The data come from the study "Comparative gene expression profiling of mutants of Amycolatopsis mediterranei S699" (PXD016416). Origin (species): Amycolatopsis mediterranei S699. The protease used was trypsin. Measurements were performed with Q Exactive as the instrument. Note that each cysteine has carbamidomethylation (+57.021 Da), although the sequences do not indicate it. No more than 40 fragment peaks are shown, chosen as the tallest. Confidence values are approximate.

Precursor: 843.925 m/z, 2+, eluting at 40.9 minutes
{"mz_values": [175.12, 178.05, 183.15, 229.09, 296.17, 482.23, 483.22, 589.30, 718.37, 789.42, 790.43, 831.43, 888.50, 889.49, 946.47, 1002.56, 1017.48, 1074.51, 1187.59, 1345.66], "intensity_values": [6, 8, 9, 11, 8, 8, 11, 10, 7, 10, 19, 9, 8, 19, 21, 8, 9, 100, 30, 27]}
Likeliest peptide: GNGLSAIGADELGSAAQR
Conf.: near certain, 99%
Close rivals: n/a
Modified residues: none
Theoretical neutral mass: 1685.8333 Da
Intensity explained: 72%
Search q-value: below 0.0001
Source protein: TetR family transcriptional regulator (RAM_12715, A0A9R0NUU5)
Protein positions: 11-28
Taxon: Amycolatopsis mediterranei
Peak annotations: {"175.12": "y(1)", "589.30": "y(6)", "831.43": "y(8)", "946.47": "y(9)", "1017.48": "y(10)", "1074.51": "y(11)", "1187.59": "y(12)", "1345.66": "y(14)", "229.09": "b(3)", "482.23": "b(6)-H2O", "483.22": "b(6)-NH3"}